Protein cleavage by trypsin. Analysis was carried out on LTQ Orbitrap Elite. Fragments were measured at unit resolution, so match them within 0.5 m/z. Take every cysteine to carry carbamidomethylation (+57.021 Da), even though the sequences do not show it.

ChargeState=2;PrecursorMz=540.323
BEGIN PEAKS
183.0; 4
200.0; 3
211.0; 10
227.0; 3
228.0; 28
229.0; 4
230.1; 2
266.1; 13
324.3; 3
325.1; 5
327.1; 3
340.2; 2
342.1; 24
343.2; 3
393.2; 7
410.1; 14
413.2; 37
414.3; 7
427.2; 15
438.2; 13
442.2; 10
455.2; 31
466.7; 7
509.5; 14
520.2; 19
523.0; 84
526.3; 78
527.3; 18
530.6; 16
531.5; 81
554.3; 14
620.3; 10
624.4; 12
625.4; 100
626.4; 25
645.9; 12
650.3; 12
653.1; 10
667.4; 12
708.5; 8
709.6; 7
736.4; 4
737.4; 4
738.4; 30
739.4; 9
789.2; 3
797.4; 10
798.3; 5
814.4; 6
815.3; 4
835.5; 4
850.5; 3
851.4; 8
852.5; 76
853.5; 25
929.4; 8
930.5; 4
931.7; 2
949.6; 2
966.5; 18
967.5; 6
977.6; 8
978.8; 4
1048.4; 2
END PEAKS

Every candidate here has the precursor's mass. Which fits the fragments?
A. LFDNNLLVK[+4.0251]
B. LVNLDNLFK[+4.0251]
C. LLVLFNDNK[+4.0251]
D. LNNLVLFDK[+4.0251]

D; LNNLVLFDK[+4.0251]. Looking at matched b and y ions, we get 3 for A, 3 for B, 6 for C and 15 for D.

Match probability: 0.99
Assignments: 200.0 = a2, 211.0 = b2-NH3, 228.0 = b2, 266.1 = y2, 325.1 = b3-NH3, 342.1 = b3, 413.2 = y3, 414.3 = y3 M+1, 427.2 = a4 or y7(2+), 438.2 = b4-NH3, 455.2 = b4, 526.3 = y4, 527.3 = y4 M+1, 531.5 = parent-H2O(2+), 554.3 = b5, 625.4 = y5, 626.4 = y5 M+1, 650.3 = b6-NH3, 667.4 = b6, 738.4 = y6, 739.4 = y6 M+1, 797.4 = b7-NH3, 798.3 = b7-NH3 M+1, 814.4 = b7, 835.5 = y7-NH3, 852.5 = y7, 853.5 = y7 M+1, 929.4 = b8, 930.5 = b8 M+1, 966.5 = y8, 967.5 = y8 M+1